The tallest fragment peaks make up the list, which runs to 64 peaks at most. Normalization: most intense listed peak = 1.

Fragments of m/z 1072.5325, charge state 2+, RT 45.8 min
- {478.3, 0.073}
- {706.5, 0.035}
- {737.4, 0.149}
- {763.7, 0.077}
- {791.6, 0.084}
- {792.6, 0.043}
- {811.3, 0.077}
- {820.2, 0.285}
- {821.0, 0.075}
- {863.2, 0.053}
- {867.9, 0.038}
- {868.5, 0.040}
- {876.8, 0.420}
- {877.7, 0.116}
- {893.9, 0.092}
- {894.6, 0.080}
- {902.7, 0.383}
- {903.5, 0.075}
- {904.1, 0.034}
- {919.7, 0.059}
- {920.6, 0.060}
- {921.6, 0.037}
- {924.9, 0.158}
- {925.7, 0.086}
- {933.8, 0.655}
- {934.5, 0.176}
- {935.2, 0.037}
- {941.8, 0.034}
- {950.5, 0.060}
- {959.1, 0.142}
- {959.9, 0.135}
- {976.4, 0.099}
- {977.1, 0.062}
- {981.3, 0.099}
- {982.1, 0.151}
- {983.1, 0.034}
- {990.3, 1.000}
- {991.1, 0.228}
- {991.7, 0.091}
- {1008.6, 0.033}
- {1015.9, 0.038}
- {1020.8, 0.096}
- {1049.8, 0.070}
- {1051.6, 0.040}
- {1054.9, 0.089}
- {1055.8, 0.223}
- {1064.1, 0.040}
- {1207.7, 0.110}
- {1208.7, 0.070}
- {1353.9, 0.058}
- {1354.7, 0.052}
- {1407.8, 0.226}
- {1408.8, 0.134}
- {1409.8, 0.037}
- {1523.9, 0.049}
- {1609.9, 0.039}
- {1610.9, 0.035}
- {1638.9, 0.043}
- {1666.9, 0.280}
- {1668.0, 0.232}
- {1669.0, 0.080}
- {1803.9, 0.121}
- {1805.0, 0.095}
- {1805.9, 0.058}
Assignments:
b4	478.3
b7	737.4
y6	791.6
y6 M+1	792.6
b15^2	820.2
b16^2	876.8
y16^2	902.7
b17^2	933.8
y17^2	959.1
b18^2	990.3
y8	991.7
y10	1207.7
y10 M+1	1208.7
b13	1353.9
b13 M+1	1354.7
y12	1407.8
y12 M+1	1408.8
y14	1609.9
b15	1638.9
y15	1666.9
y15 M+1	1668.0
y16	1803.9
y16 M+1	1805.0
Assignment: NIIHGSDSLESAEREINIF - confident, 99%
Modified residues: none
Molecular formula: C92H146N26O33
Matched intensity: 60%
Bonds covered: 12 of 18
Taxon: Bacillus subtilis
Termini: one end was not made by the enzyme

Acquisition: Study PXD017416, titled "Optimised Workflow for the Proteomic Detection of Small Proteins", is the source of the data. Species of origin: Bacillus subtilis subsp. subtilis str. 168. Sample details: strain: 168 trp+; material: cells (intracellular proteins); extract: Lys-C digest; method: LTQ Orbitrap Elite, CID. Fragmentation used: CID. MS2 resolution: low (0.5 m/z tolerance).